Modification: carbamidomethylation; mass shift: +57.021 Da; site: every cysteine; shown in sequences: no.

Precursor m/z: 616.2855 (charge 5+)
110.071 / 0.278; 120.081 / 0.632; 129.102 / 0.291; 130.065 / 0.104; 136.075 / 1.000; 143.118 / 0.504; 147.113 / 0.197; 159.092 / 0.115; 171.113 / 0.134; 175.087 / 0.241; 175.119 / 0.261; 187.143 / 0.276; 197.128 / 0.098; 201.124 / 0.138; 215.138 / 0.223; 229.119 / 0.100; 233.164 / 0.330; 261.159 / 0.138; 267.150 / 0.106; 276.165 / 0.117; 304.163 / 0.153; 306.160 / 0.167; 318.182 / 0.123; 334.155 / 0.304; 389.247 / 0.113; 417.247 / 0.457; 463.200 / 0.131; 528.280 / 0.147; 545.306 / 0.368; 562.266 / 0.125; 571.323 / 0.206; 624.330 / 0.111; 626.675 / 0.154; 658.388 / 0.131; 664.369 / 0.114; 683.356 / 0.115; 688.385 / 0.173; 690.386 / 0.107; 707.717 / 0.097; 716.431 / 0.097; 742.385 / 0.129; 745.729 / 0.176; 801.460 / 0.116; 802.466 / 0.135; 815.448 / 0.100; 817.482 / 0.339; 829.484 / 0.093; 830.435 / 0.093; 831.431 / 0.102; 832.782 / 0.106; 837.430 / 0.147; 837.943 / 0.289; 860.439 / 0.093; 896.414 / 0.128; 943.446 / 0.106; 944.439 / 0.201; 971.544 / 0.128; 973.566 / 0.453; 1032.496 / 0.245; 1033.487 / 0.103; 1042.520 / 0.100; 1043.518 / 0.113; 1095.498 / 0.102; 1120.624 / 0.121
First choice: FWEVISDEHGIDPSGNYVGDSDLQLER
Confidence in the match: good
Mods: none
Mass error: -4.5 ppm
Matched intensity: 37%
Bonds covered: 10 of 26
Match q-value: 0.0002
Precursor neutral mass: 3076.391 Da
Ions assigned: Y immonium = 136.075 | F immonium = 120.081 | y3 = 417.247 | y4 = 545.306 | b2 = 334.155 | H immonium = 110.071 | y1 = 175.119 | y9 = 1032.496 | a2 = 306.160 | y2 = 304.163 | y4-NH3 = 528.280 | b3 = 463.200 | y5 = 658.388 | b4 = 562.266 | W immonium = 159.092 | y7 = 860.439

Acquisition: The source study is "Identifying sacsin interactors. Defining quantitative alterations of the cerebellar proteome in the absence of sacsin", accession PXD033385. The study covers Homo sapiens and Mus musculus. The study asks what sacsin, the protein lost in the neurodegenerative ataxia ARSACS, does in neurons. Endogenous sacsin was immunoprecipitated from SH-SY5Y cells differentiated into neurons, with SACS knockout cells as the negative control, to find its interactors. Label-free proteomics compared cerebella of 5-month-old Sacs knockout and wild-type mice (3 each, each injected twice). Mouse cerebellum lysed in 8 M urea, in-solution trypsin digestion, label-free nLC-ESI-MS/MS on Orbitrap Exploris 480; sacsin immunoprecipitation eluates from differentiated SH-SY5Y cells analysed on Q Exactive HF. Experimental condition: strain: C57BL/6; material: cerebellum; genotype: wild type; extract: whole tissue lysate (8 M urea); method: Orbitrap Exploris 480. Enzyme: trypsin. Peptide fragmentation: HCD.